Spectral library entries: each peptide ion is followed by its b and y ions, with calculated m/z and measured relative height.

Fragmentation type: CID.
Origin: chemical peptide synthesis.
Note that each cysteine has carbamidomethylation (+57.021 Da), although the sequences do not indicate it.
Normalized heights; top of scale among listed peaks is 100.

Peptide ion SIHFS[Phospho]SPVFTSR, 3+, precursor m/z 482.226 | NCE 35
169.595,2[b3++] 175.119,2[y1+] 201.123,6[b2+] 243.129,6[b4++] 255.637,26[y4++] 262.151,10[y2+]
326.628,1[b5++] 353.698,37[y6++] 363.199,26[y3+] 370.144,8[b6++] 397.214,9[y7++] 418.671,42[b7++]
468.205,56[b8++] 510.267,100[y4+] 541.739,12[b9++] 592.263,7[b10++] 609.336,8[y5+] 622.777,2[y10++]
635.779,2[b11++] 652.249,3[b5+] 679.319,12[y11++] 706.388,3[y6+] 739.281,15[b6+] 793.420,2[y7+]
836.334,3[b7+] 935.402,15[b8+]

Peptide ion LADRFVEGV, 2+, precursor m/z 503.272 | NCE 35
175.108,29[y2+] 185.128,11[b2+] 228.632,3[b4++] 300.155,3[b3+] 304.150,21[y3+] 351.700,3[b6++]
403.219,5[y4+] 416.222,16[b7++] 444.732,48[b8++] 446.730,7[y8++] 456.257,7[b4+] 550.287,4[y5+]
603.325,10[b5+] 702.393,100[b6+] 706.388,5[y6+] 821.415,29[y7+] 831.436,96[b7+] 888.457,24[b8+]
892.452,6[y8+]

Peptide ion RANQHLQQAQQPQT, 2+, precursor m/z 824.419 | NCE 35
342.188,1[b3+] 345.177,30[y3+] 470.247,3[b4+] 473.235,4[y4+] 488.757,2[b8++] 524.276,3[b9++]
588.305,9[b10++] 601.294,2[y5+] 607.306,8[b5+] 652.334,43[b11++] 672.331,3[y6+] 700.861,7[b12++]
720.390,20[b6+] 764.890,61[b13++] 800.390,4[y7+] 848.449,17[b7+] 928.448,7[y8+] 976.507,15[b8+]
1041.532,3[y9+] 1047.544,19[b9+] 1175.603,29[b10+] 1178.591,4[y10+] 1303.661,100[b11+]

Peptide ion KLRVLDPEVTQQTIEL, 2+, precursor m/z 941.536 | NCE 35
398.287,1[b3+] 603.335,1[y5+] 610.440,6[b5+] 640.372,2[b11++] 704.401,5[b12++] 725.467,100[b6+]
731.393,2[y6+] 754.925,10[b13++] 811.467,38[b14++] 832.441,2[y7+] 875.989,35[b15++] 877.488,9[y15++]
951.562,4[b8+] 1050.631,13[b9+] 1151.678,3[b10+] 1157.605,43[y10+] 1279.737,5[b11+] 1407.795,3[b12+]

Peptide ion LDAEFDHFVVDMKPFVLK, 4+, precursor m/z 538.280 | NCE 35
229.118,5[b2+] 431.765,30[y7++] 487.276,2[y12+++] 574.641,9[y14+++] 603.386,6[y5+] 617.655,7[y15+++]
641.334,100[y16+++] 644.796,4[b11++] 679.677,64[y17+++] 861.458,3[y14++] 862.522,1[y7+]

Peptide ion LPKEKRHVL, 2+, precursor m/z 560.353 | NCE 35
231.170,2[y2+] 339.239,3[b3+] 368.229,11[y3+] 391.238,3[y6++] 445.272,12[b7++] 455.285,76[y7++]
468.282,8[b4+] 494.806,92[b8++] 503.811,100[y8++] 524.330,10[y4+] 652.425,34[y5+] 752.478,1[b6+]
781.468,28[y6+] 889.537,5[b7+] 909.563,12[y7+] 1006.616,3[y8+]

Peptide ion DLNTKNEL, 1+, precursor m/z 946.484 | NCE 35
343.161,5[b3+] 375.187,1[y3+] 444.209,37[b4+] 503.282,18[y4+] 572.304,11[b5+] 604.330,27[y5+]
686.347,49[b6+] 718.373,27[y6+] 815.389,100[b7+] 831.457,40[y7+]

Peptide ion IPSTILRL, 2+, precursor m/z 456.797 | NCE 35
211.144,10[b2+] 288.203,1[y2+] 298.176,1[b3+] 351.729,1[y6++] 391.250,12[b7++] 399.224,3[b4+]
400.255,100[y7++] 401.287,7[y3+] 512.308,2[b5+] 514.371,5[y4+] 615.419,5[y5+] 702.451,23[y6+]
799.504,9[y7+]

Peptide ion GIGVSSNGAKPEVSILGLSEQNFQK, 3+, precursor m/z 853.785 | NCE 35
275.171,4[y2+] 327.203,4[b4+] 414.235,3[b5+] 422.240,14[y3+] 440.712,1[y7++] 484.762,2[b11++]
497.254,3[y8++] 501.267,2[b6+] 525.764,2[y9++] 536.283,44[y4+] 582.306,10[y10++] 598.817,4[b13++]
615.310,3[b7+] 642.333,8[b14++] 664.341,33[y5+] 672.331,2[b8+] 682.364,3[y12++] 698.875,27[b15++]
731.899,3[y13++] 743.368,10[b9+] 755.417,51[b16++] 783.928,41[b17++] 793.384,59[y6+] 796.420,4[y14++]
840.470,44[b18++] 844.946,20[y15++] 871.463,20[b10+] 880.416,89[y7+] 883.986,35[b19++] 908.994,5[y16++]
944.512,3[y17++] 948.507,26[b20++] 968.516,2[b11+] 973.023,1[y18++] 993.500,26[y8+] 1012.537,81[b21++]
1030.045,3[y19++] 1050.521,100[y9+] 1069.558,40[b22++] 1073.561,6[y20++] 1097.559,2[b12+] 1117.077,15[y21++]
1143.092,52[b23++] 1163.605,26[y10+] 1166.611,3[y22++] 1195.122,4[y23++] 1196.627,8[b13+] 1276.690,2[y11+]
1283.659,4[b14+] 1363.722,2[y12+] 1396.743,9[b15+] 1509.827,5[b16+] 1566.849,2[b17+]

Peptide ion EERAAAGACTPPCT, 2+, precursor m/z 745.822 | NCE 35
259.092,1[b2+] 377.149,10[y3+] 415.194,7[b3+] 458.701,1[b9++] 474.202,100[y4+] 486.231,10[b4+]
557.268,20[b5+] 575.249,12[y5+] 606.277,2[b12++] 616.779,7[y12++] 628.305,19[b6+] 681.300,2[y13++]
685.326,6[b7+] 686.293,10[b13++] 735.280,16[y6+] 756.363,3[b8+] 806.317,11[y7+] 863.339,46[y8+]
916.394,23[b9+] 934.376,27[y9+] 1005.413,11[y10+] 1017.442,66[b10+] 1076.450,9[y11+] 1114.495,3[b11+]
1211.547,2[b12+]

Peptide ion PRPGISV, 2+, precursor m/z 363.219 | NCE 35
118.086,8[y1+] 205.118,44[y2+] 254.161,100[b2+] 261.163,2[b5++] 304.679,55[b6++] 408.235,2[b4+]
472.277,95[y5+] 521.319,70[b5+] 608.352,26[b6+] 628.378,1[y6+]